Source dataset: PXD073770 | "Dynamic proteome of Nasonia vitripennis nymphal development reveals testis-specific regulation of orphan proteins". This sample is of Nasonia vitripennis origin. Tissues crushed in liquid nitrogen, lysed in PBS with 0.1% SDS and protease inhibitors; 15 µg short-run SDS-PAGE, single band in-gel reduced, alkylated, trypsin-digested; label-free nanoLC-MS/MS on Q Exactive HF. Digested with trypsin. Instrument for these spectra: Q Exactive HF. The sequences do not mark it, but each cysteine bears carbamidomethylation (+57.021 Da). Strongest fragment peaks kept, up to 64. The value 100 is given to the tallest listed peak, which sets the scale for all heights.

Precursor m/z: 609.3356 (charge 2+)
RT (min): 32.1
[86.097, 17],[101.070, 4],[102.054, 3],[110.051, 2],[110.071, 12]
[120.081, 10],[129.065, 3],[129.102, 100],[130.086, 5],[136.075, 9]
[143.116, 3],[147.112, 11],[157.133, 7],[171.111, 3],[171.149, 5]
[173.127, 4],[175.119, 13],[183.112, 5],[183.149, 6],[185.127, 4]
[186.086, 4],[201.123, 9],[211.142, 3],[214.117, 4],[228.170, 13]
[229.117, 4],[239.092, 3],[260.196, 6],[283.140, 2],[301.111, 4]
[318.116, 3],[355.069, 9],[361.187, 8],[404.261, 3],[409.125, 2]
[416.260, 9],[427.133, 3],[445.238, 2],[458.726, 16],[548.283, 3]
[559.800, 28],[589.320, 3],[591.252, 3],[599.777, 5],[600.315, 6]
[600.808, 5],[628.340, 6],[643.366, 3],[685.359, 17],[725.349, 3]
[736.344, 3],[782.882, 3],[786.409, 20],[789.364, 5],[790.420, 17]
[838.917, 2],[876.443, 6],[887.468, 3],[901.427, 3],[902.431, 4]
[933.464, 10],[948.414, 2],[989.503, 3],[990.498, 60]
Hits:
1) VKGFTGPDQLR | confident, 99%
Modifications: none
Formula: C54H88N16O16
Intensity explained: 39%
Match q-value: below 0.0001
Protein: Malate dehydrogenase (A0A7M7Q803)
Residues: 80-90
Species: Nasonia vitripennis
Observed mass: 1216.657 Da
Order not shown by the fragments: G3-F4, P7-D8, Q9-L10
Peak labels: 175.119 is y1 | 416.260 is y3 | 628.340 is y5 | 685.359 is y6 | 786.409 is y7 | 990.498 is y9 | 559.800 is y10^2 | 228.170 is b2 | 458.726 is y8-17^2 | 211.142 is b2-17 | 86.097 is immonium L/I | 101.070 is immonium Q | 120.081 is immonium F